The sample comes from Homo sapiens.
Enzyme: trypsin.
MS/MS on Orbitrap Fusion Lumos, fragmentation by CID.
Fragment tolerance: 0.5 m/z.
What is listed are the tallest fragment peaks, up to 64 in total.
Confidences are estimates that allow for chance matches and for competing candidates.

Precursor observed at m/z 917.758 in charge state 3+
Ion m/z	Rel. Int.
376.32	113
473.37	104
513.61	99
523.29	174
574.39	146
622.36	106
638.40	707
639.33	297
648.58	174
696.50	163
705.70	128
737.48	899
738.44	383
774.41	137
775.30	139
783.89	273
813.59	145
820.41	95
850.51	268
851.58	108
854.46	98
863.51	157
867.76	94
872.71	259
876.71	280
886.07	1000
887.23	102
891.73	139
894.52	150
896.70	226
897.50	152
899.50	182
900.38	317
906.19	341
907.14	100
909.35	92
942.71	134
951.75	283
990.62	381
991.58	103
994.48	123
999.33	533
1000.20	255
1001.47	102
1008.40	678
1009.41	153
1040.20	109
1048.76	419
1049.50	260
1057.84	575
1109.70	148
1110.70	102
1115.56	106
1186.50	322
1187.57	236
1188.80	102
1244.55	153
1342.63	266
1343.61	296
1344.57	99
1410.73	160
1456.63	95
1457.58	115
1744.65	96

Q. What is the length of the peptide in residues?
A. Length: 22 residues.

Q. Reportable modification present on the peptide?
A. Yes, it has carbamidomethylation on C6, oxidation on M21 and a TMT 6/10/11-plex tag on K22.

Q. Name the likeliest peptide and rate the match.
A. HTQENC(cam)ETWGVNGETGTLVDM(ox)K(tmt), firm, 99%

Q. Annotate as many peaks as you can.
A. 376.32 is y1 | 523.29 is y2 | 638.40 is y3 | 737.48 is y4 | 850.51 is y5 | 1109.70 is y8 | 648.58 is y10++ | 705.70 is y11++ | 783.89 is y13++ | 876.71 is y14++ | 899.50 is b7 | 1186.50 is b9 | 622.36 is b10++ | 1342.63 is b11 | 1456.63 is b12 | 872.71 is b15++ | 900.38 is b16++ | 1008.40 is b18++ | 1057.84 is b19++ | 990.62 is y7-H2O | 696.50 is y11-H2O++ | 774.41 is y13-H2O++ | 863.51 is b15-H2O++ | 1048.76 is b19-H2O++ | 951.75 is b17++ or y6 | 639.33 is y3 iso1 | 738.44 is y4 iso1 | 851.58 is y5 iso1 | 1110.70 is y8 iso1 | 1187.57 is b9 iso1